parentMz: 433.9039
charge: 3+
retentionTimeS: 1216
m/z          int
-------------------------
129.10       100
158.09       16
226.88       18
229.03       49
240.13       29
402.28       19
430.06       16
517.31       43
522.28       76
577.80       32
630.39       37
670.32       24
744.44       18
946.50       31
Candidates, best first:
1. KQPSN(deam)NLDRVK - more likely than not, 70%
2. KQPSNN(deam)LDRVK - less likely, 25%
Protein's organism: Homo sapiens
Neutral mass: 1298.690 Da
Annotation (best match): 129.10 = y1-H2O | 240.13 = b2-NH3 | 402.28 = y3 | 517.31 = y4 | 522.28 = y9++ | 577.80 = y10-NH3++ | 630.39 = y5 | 670.32 = b6 | 744.44 = y6 | 946.50 = y8

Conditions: This sample is of Homo sapiens origin. Sample conditions: material: frontal cortex; clinical group: Alzheimer's disease. Protease: trypsin. Peptides were fragmented with HCD and the spectra were recorded on Orbitrap Eclipse.